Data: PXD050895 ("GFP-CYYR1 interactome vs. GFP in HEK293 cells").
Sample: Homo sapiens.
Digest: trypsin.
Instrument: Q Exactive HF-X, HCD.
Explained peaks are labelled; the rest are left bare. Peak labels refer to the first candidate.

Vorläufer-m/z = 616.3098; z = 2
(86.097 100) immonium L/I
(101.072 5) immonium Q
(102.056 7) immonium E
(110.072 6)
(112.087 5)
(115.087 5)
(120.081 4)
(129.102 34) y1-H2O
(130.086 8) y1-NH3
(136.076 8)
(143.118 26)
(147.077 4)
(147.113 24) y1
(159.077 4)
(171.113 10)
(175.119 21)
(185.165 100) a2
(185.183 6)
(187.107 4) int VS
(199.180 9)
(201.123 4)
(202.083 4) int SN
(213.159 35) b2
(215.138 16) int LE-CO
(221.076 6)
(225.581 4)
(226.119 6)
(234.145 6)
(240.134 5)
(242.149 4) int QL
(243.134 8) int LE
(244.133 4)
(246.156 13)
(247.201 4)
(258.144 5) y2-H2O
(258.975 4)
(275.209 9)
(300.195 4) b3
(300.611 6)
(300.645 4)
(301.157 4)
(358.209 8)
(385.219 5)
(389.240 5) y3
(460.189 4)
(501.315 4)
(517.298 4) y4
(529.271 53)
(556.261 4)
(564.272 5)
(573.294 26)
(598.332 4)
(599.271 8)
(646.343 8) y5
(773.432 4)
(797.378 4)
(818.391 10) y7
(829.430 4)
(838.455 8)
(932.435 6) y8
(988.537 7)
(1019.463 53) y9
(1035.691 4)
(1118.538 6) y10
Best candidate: IVSNGDEQLEK
How sure: very strong, 99%
Modified residues: none
Chemical formula: C51H86N14O21
Monoisotopic mass: 1230.6092 Da
Mass error: -3.4 ppm
Bond coverage: 8 of 10
Protein: Rab GTPase-activating protein 1-like (RABGAP1L, Q5R372)
Protein positions: 47-57
Neutral mass: 1230.605 Da
Residues whose order the peaks leave open: G5-D6, L9-E10